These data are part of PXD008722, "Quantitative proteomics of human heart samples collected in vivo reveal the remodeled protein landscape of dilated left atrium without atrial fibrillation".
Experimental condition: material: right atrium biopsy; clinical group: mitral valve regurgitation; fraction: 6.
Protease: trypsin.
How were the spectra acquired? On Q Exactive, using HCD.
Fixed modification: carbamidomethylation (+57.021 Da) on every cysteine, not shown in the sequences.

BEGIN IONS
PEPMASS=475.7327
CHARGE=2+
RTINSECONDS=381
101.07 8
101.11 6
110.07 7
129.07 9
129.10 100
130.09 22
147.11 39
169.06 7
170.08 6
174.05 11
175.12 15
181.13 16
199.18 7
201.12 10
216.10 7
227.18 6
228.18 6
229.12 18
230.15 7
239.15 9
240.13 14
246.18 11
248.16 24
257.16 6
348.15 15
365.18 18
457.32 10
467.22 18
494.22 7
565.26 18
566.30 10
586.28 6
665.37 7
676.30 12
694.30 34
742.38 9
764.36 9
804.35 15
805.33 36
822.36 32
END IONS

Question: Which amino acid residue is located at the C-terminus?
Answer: K (lysine).

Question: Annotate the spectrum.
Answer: [(147.11, "y1 +K"), (365.18, "y2 +W(+31.99)"), (494.22, "y3 +E"), (565.26, "y4 +A"), (694.30, "y5 +E"), (822.36, "y6 +Q"), (257.16, "b2 +KQ"), (586.28, "b5 +EAE"), (804.35, "b6 +W(+31.99)"), (129.10, "y1-H2O"), (130.09, "y1-NH3"), (348.15, "y2-NH3"), (676.30, "y5-H2O"), (805.33, "y6-NH3"), (239.15, "b2-H2O"), (240.13, "b2-NH3"), (101.11, "a1"), (467.22, "precursor-NH3++"), (101.07, "immonium Q")]

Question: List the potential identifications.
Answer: KQEAEW(+31.99)K [90%]